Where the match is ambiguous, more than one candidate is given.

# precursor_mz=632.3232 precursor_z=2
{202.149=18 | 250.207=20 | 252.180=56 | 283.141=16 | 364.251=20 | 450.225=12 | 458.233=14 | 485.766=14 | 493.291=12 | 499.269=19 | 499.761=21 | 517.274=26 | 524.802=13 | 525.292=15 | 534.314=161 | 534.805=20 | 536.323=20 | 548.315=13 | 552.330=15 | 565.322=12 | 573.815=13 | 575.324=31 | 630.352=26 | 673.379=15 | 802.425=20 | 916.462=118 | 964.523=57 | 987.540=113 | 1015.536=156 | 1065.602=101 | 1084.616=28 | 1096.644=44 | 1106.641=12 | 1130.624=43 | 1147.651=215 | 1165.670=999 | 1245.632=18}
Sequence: S(+79.97)K(+4.03)GR(+6.02)DHENVK(+4.03) 0.99
Modifications: phosphorylation on S1, a SILAC label on K2, a heavy SILAC label on R4 and a SILAC label on K10
Molecular formula: C41[13C]6H73[2H]8N18O20P
Error: +0.2 ppm
Intensity explained: 21%
Protein match: Peptidyl-prolyl cis-trans isomerase G (PPIG, Q13427)
Protein positions: 489-498
Taxon: Homo sapiens
Measured neutral mass: 1262.632 Da
Stretches of unproven order: G3-D5, V9-K10
What each peak is:
- b2-H3PO4+, 202.149
- y2+, 250.207
- y3+, 364.251
- y4+, 493.291
- b5-H3PO4+, 536.323
- y5+, 630.352
- b6-H3PO4+, 673.379
- b7-H3PO4+, 802.425
- b8-H3PO4+, 916.462
- y8+, 964.523
- b9-H3PO4+, 1015.536
- y9+, 1096.644

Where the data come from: Taxon: Homo sapiens. SDS/TCEP lysis, SP3 digestion with Lys-C/trypsin, TiO2 then Fe-NTA phosphopeptide enrichment, high-pH C18 fractionation into 12 concatenated fractions; SILAC (light/medium/heavy) analysed on Q Exactive HF-X. The proteins had been digested by trypsin. MS instrument: Q Exactive HF-X. These are deconvoluted peaks, so an ion of higher charge, the precursor included, can appear at its 1+ m/z.